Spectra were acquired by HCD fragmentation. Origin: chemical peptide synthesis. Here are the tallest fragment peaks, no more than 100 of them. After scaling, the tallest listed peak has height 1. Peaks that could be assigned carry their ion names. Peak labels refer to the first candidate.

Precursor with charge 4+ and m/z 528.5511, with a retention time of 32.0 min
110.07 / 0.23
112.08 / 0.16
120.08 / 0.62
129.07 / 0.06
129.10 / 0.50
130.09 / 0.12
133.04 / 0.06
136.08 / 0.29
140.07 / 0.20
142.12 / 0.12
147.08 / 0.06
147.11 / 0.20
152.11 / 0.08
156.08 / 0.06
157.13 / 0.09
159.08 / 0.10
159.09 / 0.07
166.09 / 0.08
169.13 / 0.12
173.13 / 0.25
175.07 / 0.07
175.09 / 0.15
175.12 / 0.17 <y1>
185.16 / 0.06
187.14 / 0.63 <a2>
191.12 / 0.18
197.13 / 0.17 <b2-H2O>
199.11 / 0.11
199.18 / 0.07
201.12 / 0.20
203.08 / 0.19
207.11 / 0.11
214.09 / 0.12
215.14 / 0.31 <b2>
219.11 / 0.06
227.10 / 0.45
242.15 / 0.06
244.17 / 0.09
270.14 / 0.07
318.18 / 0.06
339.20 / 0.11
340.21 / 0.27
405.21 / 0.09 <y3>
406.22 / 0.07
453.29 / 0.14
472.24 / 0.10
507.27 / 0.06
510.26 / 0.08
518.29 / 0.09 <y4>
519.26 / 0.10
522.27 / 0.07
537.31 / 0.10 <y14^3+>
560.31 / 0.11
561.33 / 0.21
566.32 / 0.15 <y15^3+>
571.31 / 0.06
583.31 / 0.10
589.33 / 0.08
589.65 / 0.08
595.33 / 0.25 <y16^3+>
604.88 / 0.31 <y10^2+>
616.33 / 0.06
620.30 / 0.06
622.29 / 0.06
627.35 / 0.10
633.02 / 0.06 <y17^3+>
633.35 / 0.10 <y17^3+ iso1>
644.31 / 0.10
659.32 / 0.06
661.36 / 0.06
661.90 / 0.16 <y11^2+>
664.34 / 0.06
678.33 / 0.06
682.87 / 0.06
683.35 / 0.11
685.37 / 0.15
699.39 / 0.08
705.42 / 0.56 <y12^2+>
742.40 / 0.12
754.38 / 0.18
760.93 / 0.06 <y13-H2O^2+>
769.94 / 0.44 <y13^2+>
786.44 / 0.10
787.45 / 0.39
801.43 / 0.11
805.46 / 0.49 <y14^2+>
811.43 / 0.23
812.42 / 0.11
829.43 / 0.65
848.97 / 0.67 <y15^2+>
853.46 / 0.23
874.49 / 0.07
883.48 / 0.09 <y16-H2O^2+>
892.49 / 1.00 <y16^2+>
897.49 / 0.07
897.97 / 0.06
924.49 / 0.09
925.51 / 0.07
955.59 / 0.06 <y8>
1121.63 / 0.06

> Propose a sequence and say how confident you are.
#1 LTLSSAESNPRPIVKITER - 99%